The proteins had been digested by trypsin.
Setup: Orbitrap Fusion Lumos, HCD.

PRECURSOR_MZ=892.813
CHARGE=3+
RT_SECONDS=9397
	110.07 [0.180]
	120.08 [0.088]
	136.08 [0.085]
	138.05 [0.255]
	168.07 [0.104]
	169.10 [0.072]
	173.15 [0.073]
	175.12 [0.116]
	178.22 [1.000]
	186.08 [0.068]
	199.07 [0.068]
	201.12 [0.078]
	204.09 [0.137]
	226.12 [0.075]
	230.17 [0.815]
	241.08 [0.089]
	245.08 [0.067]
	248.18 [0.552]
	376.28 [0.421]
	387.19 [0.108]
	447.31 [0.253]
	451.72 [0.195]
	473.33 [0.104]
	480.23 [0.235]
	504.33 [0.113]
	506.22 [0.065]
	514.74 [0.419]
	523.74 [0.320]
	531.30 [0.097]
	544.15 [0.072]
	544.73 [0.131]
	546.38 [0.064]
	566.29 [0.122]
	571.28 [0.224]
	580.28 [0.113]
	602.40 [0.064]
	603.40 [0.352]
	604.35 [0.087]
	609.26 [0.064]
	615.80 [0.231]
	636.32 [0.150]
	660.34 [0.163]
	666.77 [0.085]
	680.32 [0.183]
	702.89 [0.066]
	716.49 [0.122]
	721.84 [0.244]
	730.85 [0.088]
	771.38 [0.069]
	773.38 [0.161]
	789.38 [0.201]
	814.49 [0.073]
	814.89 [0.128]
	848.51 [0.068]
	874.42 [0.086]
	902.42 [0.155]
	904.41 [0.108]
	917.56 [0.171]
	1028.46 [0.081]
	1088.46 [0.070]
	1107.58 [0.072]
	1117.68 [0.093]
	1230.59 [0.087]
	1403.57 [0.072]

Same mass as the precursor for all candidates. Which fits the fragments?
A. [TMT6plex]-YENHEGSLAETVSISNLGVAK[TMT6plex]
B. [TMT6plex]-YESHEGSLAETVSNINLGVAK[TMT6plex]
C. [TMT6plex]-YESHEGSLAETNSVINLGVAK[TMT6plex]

Option: A; peptide: [TMT6plex]-YENHEGSLAETVSISNLGVAK[TMT6plex]. Matching the b and y ions to the spectrum gives 19 for A, 5 for B and 5 for C.

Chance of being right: 0.99
Fragment assignments:
y1+: 376.28
y2+: 447.31
y3+: 546.38
y4+: 603.40
y5+: 716.49
y7+: 917.56
y9+: 1117.68
b3+: 636.32
b4+: 773.38
b4++: 387.19
b5+: 902.42
b5++: 451.72
b6++: 480.23
b7++: 523.74
b8++: 580.28
b9+: 1230.59
b9++: 615.80
b10++: 680.32
b11++: 730.85
b7-H2O+: 1028.46
b7-H2O++: 514.74
b8-H2O++: 571.28
b11-H2O++: 721.84
b12-H2O++: 771.38
b13-H2O++: 814.89
a5+: 874.42
internal-SL: 201.12
immonium H: 110.07
immonium Y: 136.08
cleaved tag: 230.17